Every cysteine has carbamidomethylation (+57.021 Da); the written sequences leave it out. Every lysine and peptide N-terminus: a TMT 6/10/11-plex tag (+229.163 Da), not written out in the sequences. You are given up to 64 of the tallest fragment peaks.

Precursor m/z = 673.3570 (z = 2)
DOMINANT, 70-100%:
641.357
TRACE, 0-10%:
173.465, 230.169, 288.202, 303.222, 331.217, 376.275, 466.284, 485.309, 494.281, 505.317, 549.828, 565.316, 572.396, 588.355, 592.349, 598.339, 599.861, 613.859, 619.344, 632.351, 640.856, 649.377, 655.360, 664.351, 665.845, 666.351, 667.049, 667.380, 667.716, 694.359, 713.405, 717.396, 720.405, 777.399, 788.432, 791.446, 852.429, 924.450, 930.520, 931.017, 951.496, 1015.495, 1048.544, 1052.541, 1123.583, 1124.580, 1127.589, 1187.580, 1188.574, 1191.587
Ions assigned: y1 +K 376.28, y2 +E 505.32, y5 +AEM[Oxidation] 852.43, y6 +Y 1015.50, b1 +T 331.22, b2 +Y 494.28, b3 +A 565.32, b4 +E 694.36, y3-CH4SO 588.36, y4-CH4SO 717.40, y5-CH4SO 788.43, y6-CH4SO 951.50, b5-CH4SO 777.40, a1 303.22, a2 466.28, p-CH4SO++ 641.36, p-H2O++ 664.35, tag ion 230.17
Candidates:
  TYAEM[Oxidation]EK	probable, 90%
Elemental formula: C53[13C]8H98N10[15N]2O19S | Calculated monoisotopic mass: 1344.7001 Da | Error: -0.5 ppm | Bond coverage: 6 of 6 | Species: Chaetomium thermophilum | Neutral mass: 1344.699 Da
Probable second peptide in the scan: GKPIDEQAQSEK [z=3] - y3 592.35, y4 720.41, y5 791.45, y7 1048.54

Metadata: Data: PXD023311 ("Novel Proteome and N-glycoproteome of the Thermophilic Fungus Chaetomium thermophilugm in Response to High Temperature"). The sample was sourced from Thermochaetoides thermophila. Experimental condition: strain: CGMCC 3.17990; material: mycelium; medium: CCM medium; time: 3 days growth; temperature: 30, 50 and 55 °C mixed in one TMT set; fraction: 10. Proteolysis: trypsin. Fragment spectra were generated by HCD and measured on Q Exactive Plus.